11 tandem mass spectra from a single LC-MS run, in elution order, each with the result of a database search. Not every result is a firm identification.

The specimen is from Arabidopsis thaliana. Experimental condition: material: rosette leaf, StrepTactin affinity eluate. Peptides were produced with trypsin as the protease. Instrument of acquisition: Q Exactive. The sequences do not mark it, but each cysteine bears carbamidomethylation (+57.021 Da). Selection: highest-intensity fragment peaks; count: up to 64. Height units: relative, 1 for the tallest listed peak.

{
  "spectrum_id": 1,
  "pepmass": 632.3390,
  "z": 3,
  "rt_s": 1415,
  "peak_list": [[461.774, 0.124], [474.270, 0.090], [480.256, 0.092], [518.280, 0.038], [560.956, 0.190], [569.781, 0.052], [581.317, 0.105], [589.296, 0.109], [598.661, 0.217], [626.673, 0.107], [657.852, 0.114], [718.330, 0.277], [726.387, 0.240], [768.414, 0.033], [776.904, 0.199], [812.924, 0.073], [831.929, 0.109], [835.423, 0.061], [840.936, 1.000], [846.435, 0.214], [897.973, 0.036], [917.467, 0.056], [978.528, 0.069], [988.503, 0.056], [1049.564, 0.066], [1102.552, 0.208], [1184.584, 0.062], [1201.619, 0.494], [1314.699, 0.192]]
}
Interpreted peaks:
- y4, 474.270
- y16³⁺, 560.956
- y5, 589.296
- precursor-NH3³⁺, 626.673
- y12²⁺, 657.852
- y6, 718.330
- y13²⁺, 726.387
- y14²⁺, 776.904
- y16-H2O²⁺, 831.929
- y16²⁺, 840.936
- y7, 846.435
- y8, 917.467
- b10, 978.528
- y9, 988.503
- b11, 1049.564
- y10, 1102.552
- y11-NH3, 1184.584
- y11, 1201.619
- y12, 1314.699
Best hit: TLGATHIVNAAKEDAVER 0.99

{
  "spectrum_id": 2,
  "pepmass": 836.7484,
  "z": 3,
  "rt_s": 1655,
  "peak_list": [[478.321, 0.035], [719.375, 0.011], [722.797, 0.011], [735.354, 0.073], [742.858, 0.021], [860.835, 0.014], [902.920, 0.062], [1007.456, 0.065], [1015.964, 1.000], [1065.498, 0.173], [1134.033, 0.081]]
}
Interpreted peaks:
- b4, 478.321
- y11²⁺, 735.354
- y14²⁺, 902.920
- y16-NH3²⁺, 1007.456
- y16²⁺, 1015.964
- y17²⁺, 1065.498
- y18²⁺, 1134.033
Best hit: KIHVPEGYDYELYNRNDINR 0.90
Taxon: Arabidopsis thaliana

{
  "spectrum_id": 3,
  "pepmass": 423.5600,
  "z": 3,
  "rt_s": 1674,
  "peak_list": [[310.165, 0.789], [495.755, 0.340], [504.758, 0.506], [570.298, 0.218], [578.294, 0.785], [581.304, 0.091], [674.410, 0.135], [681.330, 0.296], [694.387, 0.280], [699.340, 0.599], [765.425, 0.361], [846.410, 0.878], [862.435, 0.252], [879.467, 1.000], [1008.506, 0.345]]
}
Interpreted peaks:
- y8-H2O²⁺, 495.755
- y8²⁺, 504.758
- y9²⁺, 578.294
- y4, 581.304
- y5, 694.387
- y6, 765.425
- y7-NH3, 862.435
- y7, 879.467
- y8, 1008.506
Best hit: LFENALRDYK 0.99

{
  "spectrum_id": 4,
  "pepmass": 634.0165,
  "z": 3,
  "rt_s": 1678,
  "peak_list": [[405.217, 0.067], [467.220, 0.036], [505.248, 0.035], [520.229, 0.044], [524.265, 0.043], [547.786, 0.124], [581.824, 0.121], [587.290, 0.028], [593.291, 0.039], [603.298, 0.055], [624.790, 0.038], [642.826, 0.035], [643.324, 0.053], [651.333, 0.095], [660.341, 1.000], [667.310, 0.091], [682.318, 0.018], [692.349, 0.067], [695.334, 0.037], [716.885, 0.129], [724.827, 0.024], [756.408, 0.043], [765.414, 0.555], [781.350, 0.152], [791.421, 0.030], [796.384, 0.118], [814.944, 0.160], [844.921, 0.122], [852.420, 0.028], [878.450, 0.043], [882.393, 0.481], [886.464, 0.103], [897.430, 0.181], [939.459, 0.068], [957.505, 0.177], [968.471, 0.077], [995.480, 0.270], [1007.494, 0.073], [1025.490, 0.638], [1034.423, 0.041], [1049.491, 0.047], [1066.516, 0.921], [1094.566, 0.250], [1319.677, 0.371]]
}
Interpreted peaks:
- internal KEF, 405.217
- y9²⁺, 547.786
- y10-NH3²⁺, 603.298
- y11-H2O²⁺, 651.333
- y11²⁺, 660.341
- y12²⁺, 716.885
- y13-H2O²⁺, 756.408
- y13²⁺, 765.414
- y14²⁺, 814.944
- y7, 886.464
- y8, 957.505
- y9, 1094.566
- y11, 1319.677
Best hit: TGLVPLPQHAAYKEFTK 0.99
Probable co-eluting peptide: TVALTNFDTER [z=2] - y5 667.310, y6 781.350, y7 882.393, y8 995.480, y9 1066.516

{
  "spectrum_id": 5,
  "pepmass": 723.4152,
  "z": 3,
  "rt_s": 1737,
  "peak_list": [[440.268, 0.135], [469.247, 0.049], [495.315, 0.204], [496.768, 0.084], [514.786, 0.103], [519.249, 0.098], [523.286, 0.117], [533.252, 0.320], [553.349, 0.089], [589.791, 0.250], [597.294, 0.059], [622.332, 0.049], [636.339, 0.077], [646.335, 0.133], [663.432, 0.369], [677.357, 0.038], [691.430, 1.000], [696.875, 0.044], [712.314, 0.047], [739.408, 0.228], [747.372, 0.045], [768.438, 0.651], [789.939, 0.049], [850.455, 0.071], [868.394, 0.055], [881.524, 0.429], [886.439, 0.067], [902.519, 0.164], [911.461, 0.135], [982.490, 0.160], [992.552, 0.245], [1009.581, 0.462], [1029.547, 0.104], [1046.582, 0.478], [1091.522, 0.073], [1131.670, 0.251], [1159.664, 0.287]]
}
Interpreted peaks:
- y4, 440.268
- b11-H2O²⁺, 514.786
- y5, 553.349
- a7, 663.432
- b7, 691.430
- y14²⁺, 739.408
- y7, 768.438
- y8, 881.524
- b9, 902.519
- y9-NH3, 992.552
- y9, 1009.581
- b11-NH3, 1029.547
- b11, 1046.582
- a12, 1131.670
- b12, 1159.664
Best hit: AGRPIPVPNSGIQISQLGHVK 0.90

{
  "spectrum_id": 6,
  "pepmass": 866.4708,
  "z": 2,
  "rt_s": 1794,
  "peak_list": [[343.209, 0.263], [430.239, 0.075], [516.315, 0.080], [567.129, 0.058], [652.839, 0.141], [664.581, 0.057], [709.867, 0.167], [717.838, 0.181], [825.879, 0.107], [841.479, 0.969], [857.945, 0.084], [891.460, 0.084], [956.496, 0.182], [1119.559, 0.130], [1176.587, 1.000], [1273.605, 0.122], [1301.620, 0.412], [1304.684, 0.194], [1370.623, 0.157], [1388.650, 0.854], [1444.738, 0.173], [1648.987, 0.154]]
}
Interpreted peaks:
- y4, 516.315
- y11²⁺, 652.839
- y12²⁺, 709.867
- y7, 841.479
- precursor-NH3²⁺, 857.945
- b8, 891.460
- y8, 956.496
- y9, 1119.559
- y10, 1176.587
- y11, 1304.684
- b13, 1444.738
Best hit: TLVNKGYDPEVIDIR 0.99

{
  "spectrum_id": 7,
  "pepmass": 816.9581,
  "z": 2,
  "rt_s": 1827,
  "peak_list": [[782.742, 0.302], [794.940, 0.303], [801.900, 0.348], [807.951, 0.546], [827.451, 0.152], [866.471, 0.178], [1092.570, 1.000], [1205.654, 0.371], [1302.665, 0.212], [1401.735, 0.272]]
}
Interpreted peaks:
- precursor-H2O²⁺, 807.951
- y7, 866.471
- y9, 1092.570
- y10, 1205.654
- y12-NH3, 1401.735
Best hit: ITGRIPESLTNIYR 0.60

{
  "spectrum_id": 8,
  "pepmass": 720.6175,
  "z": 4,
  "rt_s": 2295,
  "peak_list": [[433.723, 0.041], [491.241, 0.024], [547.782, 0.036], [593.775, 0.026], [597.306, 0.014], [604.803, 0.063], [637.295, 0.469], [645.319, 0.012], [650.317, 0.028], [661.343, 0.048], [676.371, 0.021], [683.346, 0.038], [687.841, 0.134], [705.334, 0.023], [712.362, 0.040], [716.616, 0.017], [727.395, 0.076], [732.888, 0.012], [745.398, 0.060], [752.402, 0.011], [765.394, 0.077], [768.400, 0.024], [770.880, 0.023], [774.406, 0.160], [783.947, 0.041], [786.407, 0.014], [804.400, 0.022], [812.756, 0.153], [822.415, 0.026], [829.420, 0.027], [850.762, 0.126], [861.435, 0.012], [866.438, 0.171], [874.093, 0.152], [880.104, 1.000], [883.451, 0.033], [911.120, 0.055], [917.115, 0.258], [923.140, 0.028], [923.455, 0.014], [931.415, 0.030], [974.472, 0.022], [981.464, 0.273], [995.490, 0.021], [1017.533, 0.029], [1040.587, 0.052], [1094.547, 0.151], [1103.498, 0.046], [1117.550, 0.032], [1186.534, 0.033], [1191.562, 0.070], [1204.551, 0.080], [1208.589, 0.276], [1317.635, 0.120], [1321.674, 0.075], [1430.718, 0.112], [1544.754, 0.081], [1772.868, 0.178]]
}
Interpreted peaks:
- y8²⁺, 491.241
- y9²⁺, 547.782
- y10²⁺, 604.803
- y11²⁺, 661.343
- b20³⁺, 752.402
- b14-H2O²⁺, 770.880
- y13-H2O²⁺, 774.406
- y8, 981.464
- y9, 1094.547
- y10-NH3, 1191.562
- y10, 1208.589
- y11, 1321.674
Best hit: QGVEKMDGPPKFLMLNLNEIESSFR 0.60

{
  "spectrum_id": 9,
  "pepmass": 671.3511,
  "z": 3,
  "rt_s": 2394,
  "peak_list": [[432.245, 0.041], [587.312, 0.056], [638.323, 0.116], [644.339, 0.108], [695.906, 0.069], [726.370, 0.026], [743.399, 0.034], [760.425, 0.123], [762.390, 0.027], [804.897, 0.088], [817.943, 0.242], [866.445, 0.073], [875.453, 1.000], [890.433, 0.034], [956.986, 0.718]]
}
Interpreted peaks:
- y4, 432.245
- y16³⁺, 638.323
- y12²⁺, 695.906
- y7-H2O, 743.399
- y13²⁺, 760.425
- y14²⁺, 817.943
- y15-H2O²⁺, 866.445
- y15²⁺, 875.453
- y16²⁺, 956.986
Best hit: VYDDEVRKFVESLGVEK 0.90

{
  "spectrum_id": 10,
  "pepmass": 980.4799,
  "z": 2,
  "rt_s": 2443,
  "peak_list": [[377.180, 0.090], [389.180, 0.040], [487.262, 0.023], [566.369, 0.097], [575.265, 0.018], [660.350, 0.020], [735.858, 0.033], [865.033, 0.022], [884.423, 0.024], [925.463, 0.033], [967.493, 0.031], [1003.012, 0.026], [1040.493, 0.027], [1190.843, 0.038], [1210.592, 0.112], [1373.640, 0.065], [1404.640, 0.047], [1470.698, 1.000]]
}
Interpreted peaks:
- b3, 377.180
- y5, 487.262
- y13²⁺, 735.858
- y8, 925.463
- y9, 1040.493
- y11, 1210.592
- y12, 1373.640
- y13, 1470.698
Best hit: VNYLPYGIDYFQGPTGR 0.90

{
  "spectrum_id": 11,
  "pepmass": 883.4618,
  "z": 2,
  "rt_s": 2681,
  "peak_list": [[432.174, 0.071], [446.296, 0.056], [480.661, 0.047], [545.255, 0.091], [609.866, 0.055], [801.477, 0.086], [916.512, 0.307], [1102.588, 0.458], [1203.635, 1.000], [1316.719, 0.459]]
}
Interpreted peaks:
- y4, 446.296
- y7, 801.477
- y8, 916.512
- y9, 1102.588
- y10, 1203.635
- y11, 1316.719
Best hit: TNSFLTWDNLQSVLK 0.90
Taxon: Arabidopsis thaliana